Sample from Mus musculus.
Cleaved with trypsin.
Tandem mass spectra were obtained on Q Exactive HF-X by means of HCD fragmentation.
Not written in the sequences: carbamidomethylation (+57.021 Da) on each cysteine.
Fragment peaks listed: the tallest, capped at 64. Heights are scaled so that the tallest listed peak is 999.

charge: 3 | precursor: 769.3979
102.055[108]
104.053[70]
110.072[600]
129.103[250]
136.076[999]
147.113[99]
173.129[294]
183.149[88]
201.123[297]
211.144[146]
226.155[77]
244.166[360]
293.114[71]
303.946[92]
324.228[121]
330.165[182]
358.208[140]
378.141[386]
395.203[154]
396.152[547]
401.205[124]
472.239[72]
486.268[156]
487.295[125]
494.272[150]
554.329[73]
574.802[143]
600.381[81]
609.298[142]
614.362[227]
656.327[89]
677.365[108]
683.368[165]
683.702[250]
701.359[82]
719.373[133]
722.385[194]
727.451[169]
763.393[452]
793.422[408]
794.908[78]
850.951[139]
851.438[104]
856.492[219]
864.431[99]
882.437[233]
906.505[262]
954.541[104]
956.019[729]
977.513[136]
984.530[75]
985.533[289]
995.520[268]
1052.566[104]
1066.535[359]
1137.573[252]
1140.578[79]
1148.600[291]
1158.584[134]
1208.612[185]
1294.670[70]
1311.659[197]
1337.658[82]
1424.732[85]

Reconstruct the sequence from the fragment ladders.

Precursor m/z 769.3979, charge 3+, neutral mass 2305.172 Da.

y fragments, read from the C-terminus, starting with one water and one proton (19.018):
y1 147.113: +128.095 = K
y2 244.166: +97.053 = P
y3 358.208: +114.042 = N
y4 486.268: +128.060 = Q
y5 614.362: +128.094 = K
y6 727.451: +113.089 = L/I
y7 856.492: +129.041 = E
y8 985.533: +129.041 = E
y9 1148.600: +163.067 = Y
y10 1311.659: +163.059 = Y
y11 1424.732: +113.073 = L/I
From: last y ion; to: whole peptide (MH+); difference: 881.45 = an unread stretch

b ladder, read from the N-terminal end, beginning with a proton (1.007):
b? 396.152: +395.145 = an unread stretch
b? 719.373: +323.221 = an unread stretch
b? 882.437: +163.064 = Y
b? 995.520: +113.083 = L/I
b? 1158.584: +163.064 = Y

Result: {395.145}{323.221}YLYYEELKQNPK, incomplete where a mass is shown. Any L could be I.

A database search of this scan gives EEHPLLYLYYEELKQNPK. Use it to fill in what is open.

- EEH: calculated 395.144, observed 395.145
- PLL: calculated 323.221, observed 323.221
Total: 2305.163 Da calculated, 2305.172 Da from the precursor.

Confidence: confident, 99%
Fragment assignments: 102.055 [a1], 110.072 [imm(H)], 129.103 [y1-H2O], 136.076 [imm(Y)], 147.113 [y1], 183.149 [int(PL-CO)], 211.144 [int(PL)], 226.155 [y2-H2O], 244.166 [y2], 293.114 [int(YE)], 324.228 [int(PLL)], 358.208 [y3], 378.141 [b3-H2O], 396.152 [b3], 486.268 [y4], 487.295 [int(PLLY)], 574.802 [y9^2+], 614.362 [y5], 656.327 [y10^2+], 683.368 [y16^3+], 683.702 [y16^3+ iso1], 701.359 [b6-H2O], 719.373 [b6], 727.451 [y6], 763.393 [precursor-H2O^3+], 850.951 [y13^2+], 856.492 [y7], 864.431 [b7-H2O], 882.437 [b7], 956.019 [y15^2+], 977.513 [b8-H2O], 985.533 [y8], 995.520 [b8], 1140.578 [b9-H2O], 1148.600 [y9], 1158.584 [b9], 1311.659 [y10], 1424.732 [y11]
Likely also present: SLEAACLALDVGYR [z=2] - 201.123 [b2], 330.165 [b3], 395.203 [y3], 401.205 [b4], 472.239 [b5], 494.272 [y4], 609.298 [y5], 722.385 [y6], 793.422 [y7], 906.505 [y8], 1066.535 [y9], 1137.573 [y10], 1208.612 [y11], 1337.658 [y12]